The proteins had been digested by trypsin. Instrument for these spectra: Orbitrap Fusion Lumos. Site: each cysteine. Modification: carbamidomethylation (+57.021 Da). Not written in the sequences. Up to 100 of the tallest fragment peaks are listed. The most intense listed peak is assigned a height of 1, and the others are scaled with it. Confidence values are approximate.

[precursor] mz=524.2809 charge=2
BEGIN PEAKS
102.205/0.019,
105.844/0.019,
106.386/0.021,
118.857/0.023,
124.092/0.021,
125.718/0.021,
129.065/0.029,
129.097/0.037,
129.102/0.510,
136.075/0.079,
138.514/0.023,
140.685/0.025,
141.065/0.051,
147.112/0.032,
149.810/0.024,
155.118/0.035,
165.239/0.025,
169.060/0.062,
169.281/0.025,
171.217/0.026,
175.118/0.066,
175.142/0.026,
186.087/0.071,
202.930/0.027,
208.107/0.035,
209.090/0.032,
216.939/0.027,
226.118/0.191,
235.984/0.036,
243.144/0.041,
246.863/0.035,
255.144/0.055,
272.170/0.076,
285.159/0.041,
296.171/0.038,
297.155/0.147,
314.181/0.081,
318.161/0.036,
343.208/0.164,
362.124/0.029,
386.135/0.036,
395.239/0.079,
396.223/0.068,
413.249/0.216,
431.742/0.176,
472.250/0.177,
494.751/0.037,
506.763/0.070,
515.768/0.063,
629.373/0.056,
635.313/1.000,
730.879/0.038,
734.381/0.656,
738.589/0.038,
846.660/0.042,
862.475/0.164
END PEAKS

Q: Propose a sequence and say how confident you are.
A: ANKVYEAPR
How sure: 0.99

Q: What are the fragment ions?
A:
m/z 635.313: y5
m/z 734.381: y6
m/z 413.249: b4
m/z 472.250: y4
m/z 431.742: y7^2
m/z 343.208: y3
m/z 862.475: y7
m/z 297.155: b3-NH3
m/z 314.181: b3
m/z 395.239: b4-H2O
m/z 136.075: imm(Y)
m/z 272.170: y2
m/z 186.087: b2
m/z 396.223: b4-NH3
m/z 175.118: y1
m/z 515.768: precursor-NH3^2
m/z 169.060: b2-NH3
m/z 255.144: y2-NH3
m/z 243.144: int. NK
m/z 296.171: b3-H2O
m/z 318.161: y5^2

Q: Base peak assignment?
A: The ion y5 gives the peak at m/z 635.313; it corresponds to the last 5 residues (YEAPR), charge 1+.

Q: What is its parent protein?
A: Cysteine-rich domain-containing protein (Fjoh_4582, A5FB44), residues 159 to 167.

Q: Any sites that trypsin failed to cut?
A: 1, C-terminal to K3.

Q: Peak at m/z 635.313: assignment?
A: The peak at m/z 635.313 comes from y5, that is, the last 5 residues (YEAPR), charge 1+.